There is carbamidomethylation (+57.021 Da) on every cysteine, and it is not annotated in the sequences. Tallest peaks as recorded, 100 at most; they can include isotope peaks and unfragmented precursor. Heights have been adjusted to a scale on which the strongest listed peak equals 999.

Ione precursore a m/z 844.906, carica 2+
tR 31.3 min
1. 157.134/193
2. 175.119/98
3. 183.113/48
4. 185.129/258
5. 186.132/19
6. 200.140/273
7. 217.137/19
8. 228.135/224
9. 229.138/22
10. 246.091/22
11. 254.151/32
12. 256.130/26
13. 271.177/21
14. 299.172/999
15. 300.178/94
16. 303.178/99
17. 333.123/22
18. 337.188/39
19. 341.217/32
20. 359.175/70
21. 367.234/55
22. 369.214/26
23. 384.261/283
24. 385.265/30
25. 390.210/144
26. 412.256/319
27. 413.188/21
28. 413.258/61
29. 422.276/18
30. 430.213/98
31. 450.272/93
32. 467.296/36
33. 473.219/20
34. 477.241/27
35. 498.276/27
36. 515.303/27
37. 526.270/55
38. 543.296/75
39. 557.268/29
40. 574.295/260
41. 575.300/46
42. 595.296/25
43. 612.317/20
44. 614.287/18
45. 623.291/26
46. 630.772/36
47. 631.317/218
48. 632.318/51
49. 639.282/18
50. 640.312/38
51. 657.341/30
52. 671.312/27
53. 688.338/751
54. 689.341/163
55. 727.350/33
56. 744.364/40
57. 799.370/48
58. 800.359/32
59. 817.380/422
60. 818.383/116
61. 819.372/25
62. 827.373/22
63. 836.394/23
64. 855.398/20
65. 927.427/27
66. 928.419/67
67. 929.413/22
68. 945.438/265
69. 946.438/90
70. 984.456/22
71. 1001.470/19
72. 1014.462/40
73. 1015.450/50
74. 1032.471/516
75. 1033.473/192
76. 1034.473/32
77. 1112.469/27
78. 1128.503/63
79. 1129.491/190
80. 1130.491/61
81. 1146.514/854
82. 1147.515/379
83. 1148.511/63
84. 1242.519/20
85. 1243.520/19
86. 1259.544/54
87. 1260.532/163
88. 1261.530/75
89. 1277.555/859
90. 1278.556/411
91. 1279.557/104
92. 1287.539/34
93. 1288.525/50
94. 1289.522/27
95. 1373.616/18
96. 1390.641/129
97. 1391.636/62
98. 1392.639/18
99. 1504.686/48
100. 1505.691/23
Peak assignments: 175.119 y1 +R, 303.178 y2 +Q, 390.210 y3 +S, 477.241 y4 +S, 574.295 y5 +P, 631.317 y6 +G, 688.338 y7 +G, 817.380 y8 +E, 945.438 y9 +Q, 473.219 y9^2+, 1032.471 y10 +S, 1146.514 y11 +N, 1277.555 y12 +M, 639.282 y12^2+, 1390.641 y13 +I, 1504.686 y14 +N, 185.129 b2 +AL, 299.172 b3 +N, 412.256 b4 +I, 543.296 b5 +M, 657.341 b6 +N, 744.364 b7 +S, 1001.470 b9 +QE, 557.268 y5-NH3, 614.287 y6-NH3, 671.312 y7-NH3, 799.370 y8-H2O, 800.359 y8-NH3, 927.427 y9-H2O, 928.419 y9-NH3, 1014.462 y10-H2O, 1015.450 y10-NH3, 1128.503 y11-H2O, 1129.491 y11-NH3, 1259.544 y12-H2O, 1260.532 y12-NH3, 630.772 y12-NH3^2+, 1373.616 y13-NH3, 526.270 b5-NH3, 640.312 b6-NH3, 727.350 b7-NH3, 855.398 b8-NH3, 984.456 b9-NH3, 157.134 a2, 271.177 a3, 384.261 a4, 515.303 a5, 836.394 precursor-NH3^2+, 200.140 internal LN-CO, 228.135 internal LN, 246.091 internal MN, 333.123 internal MNS, 341.217 internal LNI, 359.175 internal NIM, 186.132 b2 13C, 229.138 internal LN 13C, 300.178 b3 13C, 385.265 a4 13C, 413.258 b4 13C, 575.300 y5 13C, 632.318 y6 13C, 689.341 y7 13C, 818.383 y8 13C, 946.438 y9 13C, 1033.473 y10 13C, 1034.473 y10 13C2, 1130.491 y11-NH3 13C, 1147.515 y11 13C, 1148.511 y11 13C2, 1261.530 y12-NH3 13C, 1278.556 y12 13C, 1279.557 y12 13C2, 1391.636 y13 13C, 1392.639 y13 13C2, 1505.691 y14 13C
Putative peptide: ALNIMNSQEGGPSSQR - 0.99
Cleavages seen: 14 of 15 | Protein's organism: Homo sapiens | Precursor neutral mass: 1687.797 Da

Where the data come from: Source species: Homo sapiens. The data were collected using HCD fragmentation.